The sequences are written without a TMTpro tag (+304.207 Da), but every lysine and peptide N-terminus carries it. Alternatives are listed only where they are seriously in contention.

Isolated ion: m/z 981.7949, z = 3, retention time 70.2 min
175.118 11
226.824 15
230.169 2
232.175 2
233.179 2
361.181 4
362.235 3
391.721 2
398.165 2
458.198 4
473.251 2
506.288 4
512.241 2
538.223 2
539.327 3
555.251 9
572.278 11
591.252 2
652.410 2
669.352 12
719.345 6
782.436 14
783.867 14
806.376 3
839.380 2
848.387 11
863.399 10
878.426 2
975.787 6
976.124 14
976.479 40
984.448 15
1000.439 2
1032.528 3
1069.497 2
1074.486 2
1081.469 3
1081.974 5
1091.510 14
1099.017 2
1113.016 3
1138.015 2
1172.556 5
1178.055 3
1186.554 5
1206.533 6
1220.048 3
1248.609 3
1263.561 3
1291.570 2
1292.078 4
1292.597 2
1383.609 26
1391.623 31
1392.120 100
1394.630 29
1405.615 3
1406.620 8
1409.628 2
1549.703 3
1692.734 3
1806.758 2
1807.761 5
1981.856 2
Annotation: 175.12 [y(1) +R], 361.18 [y(3) +GE], 572.28 [y(5) +PN], 719.35 [y(6) +F], 806.38 [y(7) +S], 863.40 [y(8) +G], 976.48 [y(9) +I], 1091.51 [y(10) +D], 1206.53 [y(11) +D], 783.87 [y(14)++ +GFR], 848.39 [y(15)++ +E], 1081.47 [y(19)++], 1138.02 [y(20)++ +I], 1291.57 [y(23)++ +GSY], 362.24 [b(1) +G], 506.29 [b(3) +GS], 669.35 [b(4) +Y], 782.44 [b(5) +I], 1032.53 [b(7) +YS], 1248.61 [b(9) +SE], 984.45 [b(15)++], 1069.50 [b(17)++ +IG], 1113.02 [b(18)++ +S], 1186.55 [b(19)++ +F], 458.20 [y(4)-NH3], 555.25 [y(5)-NH3], 1074.49 [y(10)-NH3], 1549.70 [y(14)-NH3], 839.38 [y(15)-H2O++], 1981.86 [y(18)-NH3], 975.79 [precursor-H2O+++], 976.12 [precursor-NH3+++], 398.17 [internal PNGE], 1081.97 [y(19)++ M+1], 1292.08 [y(23)++ M+1]
Putative peptide: GGSYIYSSEEGFRDDIGSFPNGER
Probability: 0.99
Modified residues: only the fixed ones
Cleavages seen: 16 of 23
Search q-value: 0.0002
Neutral mass: 2942.363 Da

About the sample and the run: Digestion of the proteins employed trypsin. The peptides were measured on Orbitrap Fusion Lumos.